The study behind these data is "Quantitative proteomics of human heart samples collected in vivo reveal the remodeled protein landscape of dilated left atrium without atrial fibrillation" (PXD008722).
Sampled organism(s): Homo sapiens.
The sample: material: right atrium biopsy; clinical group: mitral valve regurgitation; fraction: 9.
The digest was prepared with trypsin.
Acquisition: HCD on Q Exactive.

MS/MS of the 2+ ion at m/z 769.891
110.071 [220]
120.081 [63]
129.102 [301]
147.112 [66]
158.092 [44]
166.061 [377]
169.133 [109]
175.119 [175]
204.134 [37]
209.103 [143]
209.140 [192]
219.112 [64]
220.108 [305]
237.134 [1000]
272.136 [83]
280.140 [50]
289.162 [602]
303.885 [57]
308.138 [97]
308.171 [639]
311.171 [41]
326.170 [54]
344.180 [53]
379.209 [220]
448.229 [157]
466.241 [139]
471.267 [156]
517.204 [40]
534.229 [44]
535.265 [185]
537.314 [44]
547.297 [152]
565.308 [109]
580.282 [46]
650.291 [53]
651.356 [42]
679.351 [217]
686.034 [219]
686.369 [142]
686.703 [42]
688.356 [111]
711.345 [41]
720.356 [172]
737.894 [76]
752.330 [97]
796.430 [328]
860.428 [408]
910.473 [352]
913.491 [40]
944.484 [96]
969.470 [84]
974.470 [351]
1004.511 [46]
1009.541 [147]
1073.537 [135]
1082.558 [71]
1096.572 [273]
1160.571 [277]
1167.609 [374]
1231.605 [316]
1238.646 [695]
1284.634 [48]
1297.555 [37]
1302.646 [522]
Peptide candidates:
1) VHAASVNPIDVNM[Oxidation]R [near certain, 98%]
Chemical formula: C64H107N21O21S; Monoisotopic mass: 1537.7671 Da; Explained intensity: 73%; Bonds covered: 10 of 13
Peak identities:
110.071 [220] "H immonium"
120.081 [63] "none"
129.102 [301] "none"
147.112 [66] "none"
158.092 [44] "y1-NH3"
166.061 [377] "none"
169.133 [109] "none"
175.119 [175] "y1"
204.134 [37] "none"
209.103 [143] "internal-HA"
209.140 [192] "a2"
219.112 [64] "none"
220.108 [305] "none"
237.134 [1000] "b2"
272.136 [83] "none"
280.140 [50] "internal-HAA"
289.162 [602] "none"
303.885 [57] "none"
308.138 [97] "none"
308.171 [639] "b3"
311.171 [41] "internal-VNP"
326.170 [54] "internal-PID"
344.180 [53] "none"
379.209 [220] "b4"
448.229 [157] "b5-H2O"
466.241 [139] "b5"
471.267 [156] "y4-CH4SO"
517.204 [40] "none"
534.229 [44] "none"
535.265 [185] "y4"
537.314 [44] "a6"
547.297 [152] "b6-H2O"
565.308 [109] "b6"
580.282 [46] "none"
650.291 [53] "y5"
651.356 [42] "a7"
679.351 [217] "b7"
686.034 [219] "none"
686.369 [142] "none"
686.703 [42] "none"
688.356 [111] "y13-CH4SO++"
711.345 [41] "y13-H2O++"
720.356 [172] "y13++"
737.894 [76] "parent-CH4SO++"
752.330 [97] "none"
796.430 [328] "y7-CH4SO"
860.428 [408] "y7"
910.473 [352] "y8-CH4SO"
913.491 [40] "none"
944.484 [96] "none"
969.470 [84] "none"
974.470 [351] "y8"
1004.511 [46] "b10"
1009.541 [147] "y9-CH4SO"
1073.537 [135] "y9"
1082.558 [71] "none"
1096.572 [273] "y10-CH4SO"
1160.571 [277] "y10"
1167.609 [374] "y11-CH4SO"
1231.605 [316] "y11"
1238.646 [695] "y12-CH4SO"
1284.634 [48] "y12-H2O"
1297.555 [37] "none"
1302.646 [522] "y12"